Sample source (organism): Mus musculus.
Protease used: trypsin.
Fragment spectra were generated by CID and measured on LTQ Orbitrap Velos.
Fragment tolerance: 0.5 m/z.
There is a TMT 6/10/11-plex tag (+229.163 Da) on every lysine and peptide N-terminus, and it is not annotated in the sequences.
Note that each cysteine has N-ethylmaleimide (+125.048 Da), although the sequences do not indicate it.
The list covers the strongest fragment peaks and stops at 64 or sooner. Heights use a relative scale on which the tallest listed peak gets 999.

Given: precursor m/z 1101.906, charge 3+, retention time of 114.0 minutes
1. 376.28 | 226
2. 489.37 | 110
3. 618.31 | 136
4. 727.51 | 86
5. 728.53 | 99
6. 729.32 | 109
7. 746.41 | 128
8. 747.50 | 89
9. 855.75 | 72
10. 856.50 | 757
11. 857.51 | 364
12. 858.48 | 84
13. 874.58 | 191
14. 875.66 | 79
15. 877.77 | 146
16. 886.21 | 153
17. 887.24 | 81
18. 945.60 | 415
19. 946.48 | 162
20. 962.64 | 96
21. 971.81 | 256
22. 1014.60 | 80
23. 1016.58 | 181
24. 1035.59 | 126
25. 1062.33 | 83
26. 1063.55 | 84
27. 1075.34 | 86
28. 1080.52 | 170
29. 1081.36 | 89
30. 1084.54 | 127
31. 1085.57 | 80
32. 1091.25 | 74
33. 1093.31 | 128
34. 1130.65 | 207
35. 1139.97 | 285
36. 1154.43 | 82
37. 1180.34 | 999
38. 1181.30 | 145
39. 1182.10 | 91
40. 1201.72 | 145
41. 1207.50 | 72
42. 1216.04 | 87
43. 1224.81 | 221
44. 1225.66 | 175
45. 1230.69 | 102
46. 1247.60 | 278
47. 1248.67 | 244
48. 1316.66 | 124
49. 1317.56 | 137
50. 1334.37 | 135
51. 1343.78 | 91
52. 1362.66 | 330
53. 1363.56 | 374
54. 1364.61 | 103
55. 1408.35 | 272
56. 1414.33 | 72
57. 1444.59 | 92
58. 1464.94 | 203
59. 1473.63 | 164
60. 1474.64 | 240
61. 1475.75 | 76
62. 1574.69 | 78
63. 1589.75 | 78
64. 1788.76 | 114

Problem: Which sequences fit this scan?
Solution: ALEALEPMYDPDTLAQDANAAQQELK [99%]

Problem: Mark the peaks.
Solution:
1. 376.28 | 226 y1
2. 489.37 | 110 y2
3. 618.31 | 136 y3
4. 727.51 | 86 b5
5. 728.53 | 99 y4-H2O
6. 729.32 | 109 n/a
7. 746.41 | 128 y4
8. 747.50 | 89 n/a
9. 855.75 | 72 n/a
10. 856.50 | 757 b6
11. 857.51 | 364 b6 isotope
12. 858.48 | 84 n/a
13. 874.58 | 191 y5
14. 875.66 | 79 y5 isotope
15. 877.77 | 146 n/a
16. 886.21 | 153 n/a
17. 887.24 | 81 n/a
18. 945.60 | 415 y6
19. 946.48 | 162 y6 isotope
20. 962.64 | 96 y16-H2O++
21. 971.81 | 256 y16++
22. 1014.60 | 80 n/a
23. 1016.58 | 181 y7
24. 1035.59 | 126 n/a
25. 1062.33 | 83 n/a
26. 1063.55 | 84 n/a
27. 1075.34 | 86 n/a
28. 1080.52 | 170 n/a
29. 1081.36 | 89 n/a
30. 1084.54 | 127 b8
31. 1085.57 | 80 b8 isotope
32. 1091.25 | 74 n/a
33. 1093.31 | 128 n/a
34. 1130.65 | 207 y8
35. 1139.97 | 285 n/a
36. 1154.43 | 82 n/a
37. 1180.34 | 999 b20++
38. 1181.30 | 145 n/a
39. 1182.10 | 91 n/a
40. 1201.72 | 145 y9
41. 1207.50 | 72 n/a
42. 1216.04 | 87 n/a
43. 1224.81 | 221 y20++
44. 1225.66 | 175 n/a
45. 1230.69 | 102 n/a
46. 1247.60 | 278 b9
47. 1248.67 | 244 b9 isotope
48. 1316.66 | 124 y10
49. 1317.56 | 137 n/a
50. 1334.37 | 135 n/a
51. 1343.78 | 91 b23++
52. 1362.66 | 330 b10
53. 1363.56 | 374 n/a
54. 1364.61 | 103 n/a
55. 1408.35 | 272 b24++
56. 1414.33 | 72 n/a
57. 1444.59 | 92 n/a
58. 1464.94 | 203 b25++
59. 1473.63 | 164 n/a
60. 1474.64 | 240 n/a
61. 1475.75 | 76 n/a
62. 1574.69 | 78 b12
63. 1589.75 | 78 n/a
64. 1788.76 | 114 b14